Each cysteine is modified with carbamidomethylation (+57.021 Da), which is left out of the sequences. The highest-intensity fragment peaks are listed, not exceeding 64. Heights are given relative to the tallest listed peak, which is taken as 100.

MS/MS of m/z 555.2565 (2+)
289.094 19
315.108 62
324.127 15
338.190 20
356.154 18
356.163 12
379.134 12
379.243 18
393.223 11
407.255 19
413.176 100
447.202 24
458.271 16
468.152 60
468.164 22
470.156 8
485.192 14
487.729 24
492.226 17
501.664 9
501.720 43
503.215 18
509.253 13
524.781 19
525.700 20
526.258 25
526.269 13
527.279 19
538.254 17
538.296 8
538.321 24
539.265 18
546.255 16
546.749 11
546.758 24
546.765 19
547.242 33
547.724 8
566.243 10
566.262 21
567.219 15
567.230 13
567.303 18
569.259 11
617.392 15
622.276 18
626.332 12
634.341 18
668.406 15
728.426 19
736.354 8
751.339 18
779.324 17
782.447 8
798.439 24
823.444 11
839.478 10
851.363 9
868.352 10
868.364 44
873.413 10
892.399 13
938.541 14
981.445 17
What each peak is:
324.127,int GHE
356.154,y3
413.176,y4
468.152,b3-NH3
501.720,b8-H2O(2+)
526.258,y5
567.219,b4-NH3
868.352,y7
981.445,y8
Ranking:
#1 QLY(ph)VLGHEA: 99%
Molecular formula: C47H73N12O17P; Calculated mass: 1108.4954 Da; Precursor mass error: +2.7 ppm; Bond coverage: 5 of 8; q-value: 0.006; Protein match: Ubiquitin-like modifier-activating enzyme 1 (UBA1, P22314); Taxon: Homo sapiens; Precursor neutral mass: 1108.498 Da; Cleavage: one end was not made by the enzyme; Order taken from the database: Y3-V4, H7-A9

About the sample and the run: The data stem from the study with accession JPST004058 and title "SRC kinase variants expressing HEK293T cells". Species: Homo sapiens. Proteins were cut into peptides with trypsin.